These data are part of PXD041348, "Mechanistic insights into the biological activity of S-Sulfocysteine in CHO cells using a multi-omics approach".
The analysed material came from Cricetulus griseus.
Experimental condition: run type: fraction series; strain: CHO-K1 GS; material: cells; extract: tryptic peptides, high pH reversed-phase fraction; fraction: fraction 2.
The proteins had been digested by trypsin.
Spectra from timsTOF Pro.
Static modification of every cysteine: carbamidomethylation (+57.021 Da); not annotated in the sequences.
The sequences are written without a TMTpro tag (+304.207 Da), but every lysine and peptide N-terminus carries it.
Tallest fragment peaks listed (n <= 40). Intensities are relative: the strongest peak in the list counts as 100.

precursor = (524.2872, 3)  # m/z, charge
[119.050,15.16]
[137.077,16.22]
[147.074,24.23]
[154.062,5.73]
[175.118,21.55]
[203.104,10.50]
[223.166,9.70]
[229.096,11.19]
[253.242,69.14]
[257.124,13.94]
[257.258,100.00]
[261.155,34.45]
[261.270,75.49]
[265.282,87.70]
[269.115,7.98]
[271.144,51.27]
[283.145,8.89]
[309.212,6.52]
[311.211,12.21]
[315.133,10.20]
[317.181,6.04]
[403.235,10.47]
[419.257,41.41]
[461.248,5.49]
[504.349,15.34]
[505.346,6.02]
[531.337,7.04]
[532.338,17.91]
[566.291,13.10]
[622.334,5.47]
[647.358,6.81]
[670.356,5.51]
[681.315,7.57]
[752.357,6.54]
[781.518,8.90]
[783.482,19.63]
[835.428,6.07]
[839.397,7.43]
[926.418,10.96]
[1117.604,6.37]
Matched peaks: 175.118 = y1; 403.235 = y3; 419.257 = b1; 504.349 = a2; 532.338 = b2; 566.291 = y4; 681.315 = y5; 752.357 = y6; 839.397 = y7; 926.418 = y8
Potential peptides: {"NILSSADYVER": "99%"}
Formula: C62[13C]7H112N16[15N]2O23
Calculated mass: 1569.8323 Da
Backbone bonds with an ion: 9 of 10
From protein: Syntaxin-4 (Stx4, G3I7C7)